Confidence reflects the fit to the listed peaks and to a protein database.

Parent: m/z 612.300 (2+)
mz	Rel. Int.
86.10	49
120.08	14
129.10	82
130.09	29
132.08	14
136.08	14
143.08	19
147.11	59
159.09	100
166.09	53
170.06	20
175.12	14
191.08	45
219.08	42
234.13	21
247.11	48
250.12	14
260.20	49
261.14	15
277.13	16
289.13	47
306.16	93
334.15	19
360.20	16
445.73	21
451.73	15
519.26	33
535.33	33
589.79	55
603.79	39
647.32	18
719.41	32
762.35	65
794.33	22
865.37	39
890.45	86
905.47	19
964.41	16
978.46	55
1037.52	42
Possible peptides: {"WFKDEEEIK": "99%"}
Elemental formula: C57H82N12O18
Backbone bonds with an ion: 6 of 8
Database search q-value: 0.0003
Taxon: Psylliodes chrysocephalus
Neutral mass: 1222.585 Da
Order not fixed by the main ion series: none
Labelled peaks: {"y1 +K": 147.11, "y2 +I": 260.20, "y5 +EEE": 647.32, "y6 +D": 762.35, "y7 +K": 890.45, "y7++": 445.73, "y8 +F": 1037.52, "y8++": 519.26, "b2 +WF": 334.15, "b7": 964.41, "y1-H2O": 129.10, "y1-NH3": 130.09, "a2": 306.16, "p-NH3++": 603.79, "immonium L/I": 86.10, "immonium F": 120.08, "immonium W": 159.09}

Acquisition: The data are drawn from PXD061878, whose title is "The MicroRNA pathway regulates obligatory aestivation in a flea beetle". Organism of origin: Psylliodes chrysocephalus. Sample conditions: material: whole body, adult females (pool of 4). The proteins underwent trypsin digestion. Tandem mass spectra were obtained on Q Exactive by means of HCD fragmentation.